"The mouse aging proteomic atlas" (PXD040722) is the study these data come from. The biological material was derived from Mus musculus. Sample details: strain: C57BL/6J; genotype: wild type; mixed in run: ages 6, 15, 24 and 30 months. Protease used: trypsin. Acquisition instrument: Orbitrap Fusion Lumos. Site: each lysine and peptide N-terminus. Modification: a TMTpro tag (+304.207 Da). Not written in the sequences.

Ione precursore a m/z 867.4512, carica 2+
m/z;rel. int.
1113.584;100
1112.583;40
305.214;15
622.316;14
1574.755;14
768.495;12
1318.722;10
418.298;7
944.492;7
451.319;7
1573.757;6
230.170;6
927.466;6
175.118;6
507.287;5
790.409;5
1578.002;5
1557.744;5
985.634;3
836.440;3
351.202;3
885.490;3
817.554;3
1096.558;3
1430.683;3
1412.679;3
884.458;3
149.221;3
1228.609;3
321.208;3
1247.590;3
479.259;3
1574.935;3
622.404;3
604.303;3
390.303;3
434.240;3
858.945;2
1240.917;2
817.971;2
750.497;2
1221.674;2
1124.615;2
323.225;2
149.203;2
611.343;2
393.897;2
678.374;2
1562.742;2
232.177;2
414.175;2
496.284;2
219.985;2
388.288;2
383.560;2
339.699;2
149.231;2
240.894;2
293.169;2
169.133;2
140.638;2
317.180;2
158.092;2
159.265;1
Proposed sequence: W[Oxidation]DPAPGPVQQYR
Confidence: tentative
Fragment matches: 175.118 is y1, 1112.583 is y10, 507.287 is b1, 622.316 is b2, 790.409 is b4, 944.492 is b6, 158.092 is y1-NH3, 927.466 is y8-NH3, 604.303 is b2-H2O, 858.945 is prec-NH3++, 351.202 is int(PGPV), 479.259 is int(PGPVQ), 305.214 is whole tag